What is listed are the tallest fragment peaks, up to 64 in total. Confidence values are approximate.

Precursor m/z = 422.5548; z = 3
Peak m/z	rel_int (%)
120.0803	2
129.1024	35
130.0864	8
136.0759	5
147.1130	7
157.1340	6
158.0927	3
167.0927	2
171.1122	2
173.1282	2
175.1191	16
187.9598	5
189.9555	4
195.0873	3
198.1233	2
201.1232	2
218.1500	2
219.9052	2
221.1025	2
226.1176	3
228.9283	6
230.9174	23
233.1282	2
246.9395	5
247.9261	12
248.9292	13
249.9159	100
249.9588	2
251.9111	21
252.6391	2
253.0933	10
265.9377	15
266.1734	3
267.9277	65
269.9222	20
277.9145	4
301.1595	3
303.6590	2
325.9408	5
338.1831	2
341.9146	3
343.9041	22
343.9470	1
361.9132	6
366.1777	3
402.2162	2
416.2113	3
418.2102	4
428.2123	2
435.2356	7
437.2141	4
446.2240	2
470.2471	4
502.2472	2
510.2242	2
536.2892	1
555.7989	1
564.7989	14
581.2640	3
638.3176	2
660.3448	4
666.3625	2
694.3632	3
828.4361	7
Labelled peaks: y1 +R 175.1191; y2 +Y 338.1831; y3 +P 435.2356; y5 +PQ 660.3448; y7 +PA 828.4361; y9 2+ +SR 536.2892; y10 2+ +G 564.7989; b2 +HG 195.0873; b6 2+ 303.6590; b8 2+ +PQ 416.2113; y1-NH3 158.0927; y3-NH3 418.2102; y10-H2O 2+ 555.7989; a2 167.0927; immonium Y 136.0759
Ranking:
  HGSRPAPQPYR (90%)
Modified residues: none
Mass error: +0.1 ppm
Share of listed intensity explained: 14%

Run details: Peptides were generated by digestion with trypsin. Spectra from Q Exactive.